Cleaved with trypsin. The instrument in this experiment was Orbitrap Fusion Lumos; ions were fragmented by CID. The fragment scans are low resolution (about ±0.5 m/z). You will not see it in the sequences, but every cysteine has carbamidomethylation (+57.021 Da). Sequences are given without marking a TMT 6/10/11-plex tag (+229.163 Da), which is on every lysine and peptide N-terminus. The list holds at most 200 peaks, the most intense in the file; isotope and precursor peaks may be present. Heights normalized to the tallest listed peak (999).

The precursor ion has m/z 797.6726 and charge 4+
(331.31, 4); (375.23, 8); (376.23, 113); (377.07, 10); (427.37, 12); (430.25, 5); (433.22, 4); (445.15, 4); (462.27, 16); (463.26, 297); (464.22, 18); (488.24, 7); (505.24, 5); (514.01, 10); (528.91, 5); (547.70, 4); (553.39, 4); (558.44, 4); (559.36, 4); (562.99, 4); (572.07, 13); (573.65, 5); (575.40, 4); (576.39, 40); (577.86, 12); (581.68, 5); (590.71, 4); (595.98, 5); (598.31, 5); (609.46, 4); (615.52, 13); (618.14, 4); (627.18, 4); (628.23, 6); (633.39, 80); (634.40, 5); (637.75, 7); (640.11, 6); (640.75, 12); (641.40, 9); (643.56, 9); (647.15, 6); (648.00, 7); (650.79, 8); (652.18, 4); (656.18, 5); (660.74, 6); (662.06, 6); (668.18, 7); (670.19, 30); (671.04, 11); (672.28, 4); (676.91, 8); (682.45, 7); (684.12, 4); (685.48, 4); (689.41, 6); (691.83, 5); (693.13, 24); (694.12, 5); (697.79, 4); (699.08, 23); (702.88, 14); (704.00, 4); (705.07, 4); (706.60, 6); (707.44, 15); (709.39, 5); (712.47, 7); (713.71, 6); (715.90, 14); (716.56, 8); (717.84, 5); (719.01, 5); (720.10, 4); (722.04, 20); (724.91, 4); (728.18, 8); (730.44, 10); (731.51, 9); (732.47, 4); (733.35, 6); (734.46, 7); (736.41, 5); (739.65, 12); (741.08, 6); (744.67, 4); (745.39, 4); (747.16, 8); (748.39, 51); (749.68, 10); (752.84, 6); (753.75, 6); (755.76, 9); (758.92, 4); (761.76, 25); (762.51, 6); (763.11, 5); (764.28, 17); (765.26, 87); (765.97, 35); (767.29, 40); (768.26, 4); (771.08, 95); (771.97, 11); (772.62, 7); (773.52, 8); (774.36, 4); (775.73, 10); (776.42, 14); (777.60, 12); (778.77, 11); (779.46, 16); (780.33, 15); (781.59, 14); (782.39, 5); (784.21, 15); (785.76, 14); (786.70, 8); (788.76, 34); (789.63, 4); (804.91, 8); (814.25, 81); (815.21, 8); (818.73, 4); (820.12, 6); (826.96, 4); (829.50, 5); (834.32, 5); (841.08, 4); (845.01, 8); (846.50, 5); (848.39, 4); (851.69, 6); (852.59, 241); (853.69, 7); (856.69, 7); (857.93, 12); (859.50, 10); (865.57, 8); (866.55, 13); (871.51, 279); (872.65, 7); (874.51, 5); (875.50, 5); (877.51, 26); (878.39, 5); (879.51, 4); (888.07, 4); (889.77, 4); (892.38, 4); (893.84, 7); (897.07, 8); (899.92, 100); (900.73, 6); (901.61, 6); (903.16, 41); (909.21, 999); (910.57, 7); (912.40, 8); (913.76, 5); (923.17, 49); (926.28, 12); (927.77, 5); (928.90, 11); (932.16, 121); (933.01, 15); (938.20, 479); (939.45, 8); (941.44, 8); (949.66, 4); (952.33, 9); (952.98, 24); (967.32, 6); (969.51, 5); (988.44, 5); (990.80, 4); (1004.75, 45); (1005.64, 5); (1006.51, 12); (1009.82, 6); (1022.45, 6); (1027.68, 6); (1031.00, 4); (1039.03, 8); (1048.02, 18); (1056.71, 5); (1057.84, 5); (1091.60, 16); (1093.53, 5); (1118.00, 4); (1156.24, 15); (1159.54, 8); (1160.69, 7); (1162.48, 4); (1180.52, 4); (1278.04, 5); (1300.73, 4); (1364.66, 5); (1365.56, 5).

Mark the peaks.
y1 (376.23); y2 (463.26); y3 (576.39); y4 (633.39); y5 (748.39); y6 (877.51); b6 (871.51); b14^2 (923.17); b15^2 (1004.75); b15^3 (670.19); b16^3 (699.08); b19^3 (814.25); b20^3 (852.59); b22^3 (909.21); b23^3 (938.20); b18-18^3 (765.26); b23-18^3 (932.16); b18^3 or y12-17^2 (771.08); y1 13C (377.07); y2 13C (464.22); y4 13C (634.40); b6 13C (872.65); y6 13C (878.39)

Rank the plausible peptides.
LPSSTRPHWLEPTIYSSEEDGLSK
Estimated confidence: near certain, 99%

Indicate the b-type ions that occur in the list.
b6, b14, b15, b16, b19, b20, b22 and b23.